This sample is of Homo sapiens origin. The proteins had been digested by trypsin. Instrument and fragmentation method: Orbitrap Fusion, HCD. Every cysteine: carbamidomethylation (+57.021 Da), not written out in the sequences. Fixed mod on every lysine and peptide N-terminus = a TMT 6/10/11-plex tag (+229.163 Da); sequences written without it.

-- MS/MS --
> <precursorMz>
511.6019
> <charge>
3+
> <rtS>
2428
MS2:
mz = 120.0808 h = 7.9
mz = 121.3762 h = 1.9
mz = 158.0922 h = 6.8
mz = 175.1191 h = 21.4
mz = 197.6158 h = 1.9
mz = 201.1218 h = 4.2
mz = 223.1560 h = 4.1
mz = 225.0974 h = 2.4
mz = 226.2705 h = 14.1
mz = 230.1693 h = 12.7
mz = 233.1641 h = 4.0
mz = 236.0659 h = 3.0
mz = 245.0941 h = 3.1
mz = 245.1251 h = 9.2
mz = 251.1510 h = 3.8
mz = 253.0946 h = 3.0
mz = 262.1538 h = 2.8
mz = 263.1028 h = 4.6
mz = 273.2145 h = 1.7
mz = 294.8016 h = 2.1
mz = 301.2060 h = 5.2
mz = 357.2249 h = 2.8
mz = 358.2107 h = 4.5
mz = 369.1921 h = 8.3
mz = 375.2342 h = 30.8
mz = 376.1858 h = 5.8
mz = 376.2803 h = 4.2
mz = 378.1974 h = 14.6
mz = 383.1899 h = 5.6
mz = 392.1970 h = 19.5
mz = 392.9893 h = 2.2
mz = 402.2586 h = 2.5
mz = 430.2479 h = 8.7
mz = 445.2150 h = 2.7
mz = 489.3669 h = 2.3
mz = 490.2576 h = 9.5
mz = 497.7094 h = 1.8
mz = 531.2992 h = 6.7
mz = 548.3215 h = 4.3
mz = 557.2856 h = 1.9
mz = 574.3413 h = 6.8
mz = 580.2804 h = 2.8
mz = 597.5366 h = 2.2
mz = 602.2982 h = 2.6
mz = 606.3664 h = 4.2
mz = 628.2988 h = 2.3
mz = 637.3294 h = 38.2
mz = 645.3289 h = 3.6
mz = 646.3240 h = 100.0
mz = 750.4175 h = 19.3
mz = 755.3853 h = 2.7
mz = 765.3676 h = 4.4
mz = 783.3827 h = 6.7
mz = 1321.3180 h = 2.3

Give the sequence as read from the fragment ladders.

For precursor m/z 511.6019 and charge 3+: neutral mass 1531.784 Da.

Take water plus a proton (19.018) as the start and read the y series from the C-terminus:
y1 175.1191: +156.1013 = R
y2 262.1538: +87.0347 = S
y3 375.2342: +113.0804 = L/I
y4 490.2576: +115.0234 = D
y5 637.3294: +147.0718 = F
y6 750.4175: +113.0881 = L/I
Delta (MH+ - last y): 782.37 = an unassigned stretch

Stepping through the b ions from the N-terminus, beginning from a proton (1.007):
b1 301.2060: +300.1987 = A with the terminal +229.16
b2 430.2479: +129.0419 = E
b3 531.2992: +101.0513 = T
b4 646.3240: +115.0248 = D
b5 783.3827: +137.0587 = H

Spectrum assigned to AETDHLFDLSR (calc. 1531.783 Da). These steps cannot tell L from I.

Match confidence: 99%
Annotated peaks:
120.0808 F immonium
158.0922 y1-NH3
175.1191 y1
201.1218 internal-LS
223.1560 internal-HL-CO
225.0974 internal-DH-CO
230.1693 intact tag
245.1251 y2-NH3
251.1510 internal-HL
253.0946 internal-DH
262.1538 y2
263.1028 internal-FD
273.2145 a1
301.2060 b1
357.2249 y3-H2O
358.2107 y3-NH3
375.2342 y3
376.1858 internal-LFD
383.1899 b5-H2O²⁺
392.1970 b5²⁺
402.2586 a2
430.2479 b2
490.2576 y4
531.2992 b3
637.3294 y5
646.3240 b4
750.4175 y6
755.3853 a5
765.3676 b5-H2O
783.3827 b5